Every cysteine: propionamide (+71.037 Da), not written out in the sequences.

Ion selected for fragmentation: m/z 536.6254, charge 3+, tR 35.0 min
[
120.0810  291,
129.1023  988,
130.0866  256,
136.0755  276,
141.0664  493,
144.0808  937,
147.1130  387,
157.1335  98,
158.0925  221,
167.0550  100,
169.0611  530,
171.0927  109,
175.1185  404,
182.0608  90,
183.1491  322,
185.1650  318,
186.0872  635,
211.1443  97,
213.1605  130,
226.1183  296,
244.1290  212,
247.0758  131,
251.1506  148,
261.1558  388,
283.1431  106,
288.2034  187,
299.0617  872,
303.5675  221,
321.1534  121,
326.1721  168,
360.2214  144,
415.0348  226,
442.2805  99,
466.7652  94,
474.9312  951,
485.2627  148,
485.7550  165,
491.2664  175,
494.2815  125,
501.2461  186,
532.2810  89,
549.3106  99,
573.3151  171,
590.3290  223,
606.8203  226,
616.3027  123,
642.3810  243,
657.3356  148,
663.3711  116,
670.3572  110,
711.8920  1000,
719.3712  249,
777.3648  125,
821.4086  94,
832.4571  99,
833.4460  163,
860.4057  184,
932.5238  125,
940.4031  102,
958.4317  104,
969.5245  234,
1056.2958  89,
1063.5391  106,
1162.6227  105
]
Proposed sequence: ANPIDKHIEVMVNK 0.99
Mods: none
Precursor mass error: +2.6 ppm
Intensity explained: 49%
Bond coverage: 12 of 13
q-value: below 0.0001
Precursor neutral mass: 1606.854 Da
Order not shown by the fragments: A1-N2
Marked peaks:
* 147.1130 = y1
* 261.1558 = y2
* 360.2214 = y3
* 491.2664 = y4
* 590.3290 = y5
* 719.3712 = y6
* 832.4571 = y7
* 969.5245 = y8
* 485.2627 = y8^2
* 549.3106 = y9^2
* 606.8203 = y10^2
* 663.3711 = y11^2
* 711.8920 = y12^2
* 474.9312 = y12^3
* 186.0872 = b2
* 283.1431 = b3
* 129.1023 = y1-18
* 130.0866 = y1-17
* 244.1290 = y2-17
* 573.3151 = y5-17
* 169.0611 = b2-17
* 616.3027 = b11-17^2
* 158.0925 = a2
* 326.1721 = internal-PID

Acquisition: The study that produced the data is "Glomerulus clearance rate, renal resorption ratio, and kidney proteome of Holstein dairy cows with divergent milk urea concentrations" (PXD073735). Sample source (organism): Bos taurus. The sample was digested using trypsin. Acquired on Q Exactive HF.